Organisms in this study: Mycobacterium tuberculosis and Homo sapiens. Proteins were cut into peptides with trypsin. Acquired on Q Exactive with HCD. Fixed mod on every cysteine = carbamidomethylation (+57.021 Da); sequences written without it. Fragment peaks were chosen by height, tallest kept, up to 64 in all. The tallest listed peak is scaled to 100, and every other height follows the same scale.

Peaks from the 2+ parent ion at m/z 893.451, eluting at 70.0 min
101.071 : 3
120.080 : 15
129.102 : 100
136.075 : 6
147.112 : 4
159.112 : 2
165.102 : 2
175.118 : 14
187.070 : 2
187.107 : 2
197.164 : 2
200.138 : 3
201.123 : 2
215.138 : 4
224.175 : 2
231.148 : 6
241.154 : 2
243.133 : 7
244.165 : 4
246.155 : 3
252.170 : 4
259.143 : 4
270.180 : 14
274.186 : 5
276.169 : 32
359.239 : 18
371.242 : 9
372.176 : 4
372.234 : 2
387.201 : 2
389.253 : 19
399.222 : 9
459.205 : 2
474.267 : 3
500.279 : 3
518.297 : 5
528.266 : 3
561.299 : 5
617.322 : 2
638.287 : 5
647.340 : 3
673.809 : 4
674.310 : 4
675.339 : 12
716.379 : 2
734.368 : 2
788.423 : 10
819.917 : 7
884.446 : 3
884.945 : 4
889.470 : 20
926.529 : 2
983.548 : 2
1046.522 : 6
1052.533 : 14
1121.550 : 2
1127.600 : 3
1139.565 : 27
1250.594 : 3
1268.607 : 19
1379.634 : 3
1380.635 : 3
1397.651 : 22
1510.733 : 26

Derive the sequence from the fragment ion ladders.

Charge 2+ and m/z 893.451 put the neutral mass of the precursor at 1784.887 Da.

y ions, from the C-terminus, starting at water plus a proton (19.018):
y1 175.118: +156.100 = R
y2 246.155: +71.037 = A
y3 359.239: +113.084 = L/I
y4 474.267: +115.028 = D
y5 561.299: +87.032 = S
y6 675.339: +114.040 = N
y7 788.423: +113.084 = L/I
y8 889.470: +101.047 = T
y9 1052.533: +163.063 = Y
y10 1139.565: +87.032 = S
y11 1268.607: +129.042 = E
y12 1397.651: +129.044 = E
y13 1510.733: +113.082 = L/I
From: last y ion; to: whole peptide (MH+); difference: 275.16 = possibly F + K

b series, N-terminal residue first, counted from a proton (1.007):
b2 276.169: +275.162 = possibly F + K
b3 389.253: +113.084 = L/I
b4 518.297: +129.044 = E
b5 647.340: +129.043 = E
b6 734.368: +87.028 = S

Partial sequence: <275.162>LEESYTLNSDLAR. I and L are not distinguished.

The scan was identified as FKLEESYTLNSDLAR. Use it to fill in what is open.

FK weighs 275.163, for the gap of 275.162.
Peptide mass: 1784.894 Da (calculated).

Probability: 99%
Explained peaks:
m/z 276.169: b2+
m/z 1139.565: y10+
m/z 1510.733: y13+
m/z 1397.651: y12+
m/z 889.470: y8+
m/z 1268.607: y11+
m/z 389.253: b3+
m/z 359.239: y3+
m/z 120.080: F immonium
m/z 1052.533: y9+
m/z 175.118: y1+
m/z 675.339: y6+
m/z 788.423: y7+
m/z 371.242: b3-H2O+
m/z 819.917: y14++
m/z 243.133: int LE
m/z 136.075: Y immonium
m/z 561.299: y5+
m/z 518.297: b4+
m/z 215.138: int TL
m/z 884.945: prec-NH3++
m/z 372.176: int LEE
m/z 259.143: b2-NH3+
m/z 246.155: y2+
m/z 647.340: b5+
m/z 500.279: b4-H2O+
m/z 474.267: y4+
m/z 1380.635: y12-H2O+ iso1
m/z 1250.594: y11-H2O+
m/z 1379.634: y12-H2O+
m/z 884.446: prec-H2O++
m/z 1121.550: y10-H2O+
m/z 734.368: b6+
m/z 459.205: int LEES